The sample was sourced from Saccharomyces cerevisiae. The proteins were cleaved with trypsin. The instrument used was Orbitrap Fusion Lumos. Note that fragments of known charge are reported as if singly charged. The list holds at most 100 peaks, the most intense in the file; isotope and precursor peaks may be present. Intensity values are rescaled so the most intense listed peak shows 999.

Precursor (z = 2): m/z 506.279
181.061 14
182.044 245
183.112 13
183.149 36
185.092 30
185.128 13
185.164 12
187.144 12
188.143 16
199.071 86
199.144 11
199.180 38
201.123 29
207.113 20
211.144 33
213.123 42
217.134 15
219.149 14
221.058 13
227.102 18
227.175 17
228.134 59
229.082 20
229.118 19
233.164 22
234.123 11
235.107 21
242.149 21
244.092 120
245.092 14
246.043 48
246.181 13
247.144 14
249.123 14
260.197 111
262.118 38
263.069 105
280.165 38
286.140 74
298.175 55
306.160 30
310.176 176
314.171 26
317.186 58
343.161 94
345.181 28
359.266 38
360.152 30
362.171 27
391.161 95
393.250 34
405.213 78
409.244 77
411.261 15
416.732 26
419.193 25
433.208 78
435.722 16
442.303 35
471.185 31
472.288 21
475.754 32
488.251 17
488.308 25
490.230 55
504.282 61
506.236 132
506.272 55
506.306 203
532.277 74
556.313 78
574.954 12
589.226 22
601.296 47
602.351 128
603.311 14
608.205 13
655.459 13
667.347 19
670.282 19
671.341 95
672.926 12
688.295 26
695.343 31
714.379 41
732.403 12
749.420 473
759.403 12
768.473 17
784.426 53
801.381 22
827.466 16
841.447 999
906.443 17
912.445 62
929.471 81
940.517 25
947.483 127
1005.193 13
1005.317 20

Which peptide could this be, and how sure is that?
AVGLDFVYK 99%

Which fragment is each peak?
841.447 y7; 310.176 y2; 671.341 y5; 556.313 y4; 433.208 internal-GLDF; 409.244 y3; 286.140 internal-GLD; 228.134 b3; 506.272 parent++; 784.426 y6; 362.171 internal-DFV; 940.517 y8; 603.311 b6

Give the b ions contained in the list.
b3 and b6.

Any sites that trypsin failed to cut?
No missed sites.

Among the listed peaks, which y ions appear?
y2, y3, y4, y5, y6, y7 and y8.

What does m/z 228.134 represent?
Peak at m/z 228.134, assigned b3: the first 3 residues (AVG), charge 1+.